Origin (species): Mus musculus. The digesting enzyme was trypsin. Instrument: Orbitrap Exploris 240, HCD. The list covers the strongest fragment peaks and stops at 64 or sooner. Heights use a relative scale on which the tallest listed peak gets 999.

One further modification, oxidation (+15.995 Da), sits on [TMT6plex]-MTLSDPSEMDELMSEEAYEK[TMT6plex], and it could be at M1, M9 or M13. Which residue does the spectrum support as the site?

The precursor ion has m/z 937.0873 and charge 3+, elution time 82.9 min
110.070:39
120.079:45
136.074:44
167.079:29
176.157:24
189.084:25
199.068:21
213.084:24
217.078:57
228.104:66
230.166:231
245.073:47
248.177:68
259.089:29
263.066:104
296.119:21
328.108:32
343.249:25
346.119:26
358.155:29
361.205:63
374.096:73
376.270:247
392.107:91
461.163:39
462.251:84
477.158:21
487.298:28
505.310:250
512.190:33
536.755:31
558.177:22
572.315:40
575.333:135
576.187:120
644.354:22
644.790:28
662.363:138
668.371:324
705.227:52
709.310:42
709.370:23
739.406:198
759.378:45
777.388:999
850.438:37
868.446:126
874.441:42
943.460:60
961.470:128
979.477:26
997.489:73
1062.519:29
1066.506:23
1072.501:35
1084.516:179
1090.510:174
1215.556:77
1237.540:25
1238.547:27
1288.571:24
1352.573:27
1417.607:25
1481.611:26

Site assignment: M9 ([TMT6plex]-MTLSDPSEM[Oxidation]DELMSEEAYEK[TMT6plex]). Localization to M9 is in line with y8+ at 1215.556, b10+ at 1352.573 and b11+ at 1481.611; localization to M13 is not. The observation of b4+ at 662.363, b5+ at 777.388 and b8+ at 1090.510 is consistent with M9 and inconsistent with M1.

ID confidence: 0.99
Labelled peaks:
imm(Y)	136.074
internal-SE-CO	189.084
internal-SE-H2O	199.068
internal-DP	213.084
internal-SE	217.078
cleaved tag	230.166
internal-DE	245.073
internal-EE	259.089
internal-M[Oxidation]D	263.066
internal-SEE-H2O	328.108
internal-SEE	346.119
internal-DEL	358.155
b1+	361.205
internal-EM[Oxidation]D-H2O	374.096
y1+	376.270
internal-EM[Oxidation]D	392.107
internal-PSEM[Oxidation]	461.163
b2+	462.251
internal-MSEE	477.158
y2-H2O+	487.298
y2+	505.310
b3+	575.333
internal-PSEM[Oxidation]D	576.187
b4-H2O+	644.354
b4+	662.363
y3+	668.371
internal-PSEM[Oxidation]DE	705.227
y4+	739.406
b5-H2O+	759.378
b5+	777.388
y5-H2O+	850.438
y5+	868.446
b6+	874.441
b7-H2O+	943.460
b7+	961.470
y6-H2O+	979.477
y6+	997.489
a8+	1062.519
y7-H2O+	1066.506
b8-H2O+	1072.501
y7+	1084.516
b8+	1090.510
y8+	1215.556
b9+	1237.540
b9+ isotope	1238.547
b10-CH4SO+	1288.571
b10+	1352.573
b11-CH4SO+	1417.607
b11+	1481.611